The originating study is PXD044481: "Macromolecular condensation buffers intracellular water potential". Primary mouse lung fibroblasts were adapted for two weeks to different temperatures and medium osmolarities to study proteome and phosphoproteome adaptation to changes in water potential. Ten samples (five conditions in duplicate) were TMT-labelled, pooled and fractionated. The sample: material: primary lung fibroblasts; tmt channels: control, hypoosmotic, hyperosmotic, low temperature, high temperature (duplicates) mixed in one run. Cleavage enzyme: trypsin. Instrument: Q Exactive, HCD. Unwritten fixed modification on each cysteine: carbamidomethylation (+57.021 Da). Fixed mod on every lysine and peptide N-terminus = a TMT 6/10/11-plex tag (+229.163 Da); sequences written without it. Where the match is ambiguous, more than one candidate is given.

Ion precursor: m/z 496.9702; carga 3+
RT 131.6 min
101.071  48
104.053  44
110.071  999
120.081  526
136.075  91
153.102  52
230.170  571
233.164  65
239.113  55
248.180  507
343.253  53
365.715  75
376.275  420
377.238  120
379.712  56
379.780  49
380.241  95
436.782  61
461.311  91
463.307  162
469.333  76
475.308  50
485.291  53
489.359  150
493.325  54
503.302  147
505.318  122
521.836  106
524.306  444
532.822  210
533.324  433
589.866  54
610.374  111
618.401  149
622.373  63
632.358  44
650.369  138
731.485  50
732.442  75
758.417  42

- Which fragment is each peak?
  y1 +K: 376.275
y2 +E: 505.318
y3 +L: 618.401
y4 +I: 731.485
b1 +F: 377.238
b2 +F: 524.306
b4 +PH: 758.417
b4²⁺: 379.712
Imm-H: 110.071
Imm-F: 120.081
whole tag: 230.170

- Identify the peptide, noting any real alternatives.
  1) FFPHILEK (prob. 99%)

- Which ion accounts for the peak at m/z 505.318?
  Peak m/z 505.318 -> y2: the last 2 residues (EK), charge 1+.

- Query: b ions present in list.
  b1, b2 and b4.

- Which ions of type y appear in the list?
  y1, y2, y3 and y4.